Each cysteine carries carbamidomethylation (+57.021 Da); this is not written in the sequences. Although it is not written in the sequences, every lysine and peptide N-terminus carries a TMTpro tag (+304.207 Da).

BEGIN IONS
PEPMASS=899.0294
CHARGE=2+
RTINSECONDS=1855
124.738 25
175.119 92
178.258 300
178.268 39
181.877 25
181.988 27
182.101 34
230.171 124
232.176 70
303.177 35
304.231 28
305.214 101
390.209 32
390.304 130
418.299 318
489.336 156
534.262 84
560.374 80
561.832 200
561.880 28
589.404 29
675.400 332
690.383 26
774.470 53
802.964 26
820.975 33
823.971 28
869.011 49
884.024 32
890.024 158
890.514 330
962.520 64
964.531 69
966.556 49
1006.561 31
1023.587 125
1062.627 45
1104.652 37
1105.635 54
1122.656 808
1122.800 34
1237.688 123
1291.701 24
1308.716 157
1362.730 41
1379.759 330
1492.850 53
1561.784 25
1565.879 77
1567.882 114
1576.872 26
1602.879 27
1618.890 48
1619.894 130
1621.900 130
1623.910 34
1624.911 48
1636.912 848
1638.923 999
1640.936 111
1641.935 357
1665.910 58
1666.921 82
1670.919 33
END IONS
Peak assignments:
175.119: y1 +R
303.177: y2 +Q
390.209: y3 +S
534.262: y5 +GS
1023.587: y7 +GK
1122.656: y8 +V
561.832: y8^2
1237.688: y9 +D
1308.716: y10 +A
1379.759: y11 +A
690.383: y11^2
418.299: b1 +L
489.336: b2 +A
560.374: b3 +A
675.400: b4 +D
774.470: b5 +V
1006.561: y7-NH3
1104.652: y8-H2O
1105.635: y8-NH3
1291.701: y10-NH3
1362.730: y11-NH3
802.964: b11-H2O^2
390.304: a1
890.024: prec-H2O^2
890.514: prec-NH3^2
589.404: int VGK
305.214: tag ion
Sequence: LAADVGKGSSQR, 0.99
Molecular formula: C64[13C]14H135N19[15N]4O24
Calculated mass: 1796.0401 Da
Intensity explained: 48%
Bonds covered: 9 of 11
Protein match: ADP/ATP translocase 1 (Slc25a4, P48962)
Position in protein: 141-152
Species: Mus musculus
Observed mass: 1796.044 Da
Order taken from the database: G6-K7, G8-S9

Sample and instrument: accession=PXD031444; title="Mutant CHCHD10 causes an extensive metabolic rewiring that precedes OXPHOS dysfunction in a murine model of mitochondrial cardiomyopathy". The sample derives from Mus musculus. Protease for the digest: trypsin. Spectra were recorded on Orbitrap Fusion Lumos using HCD fragmentation.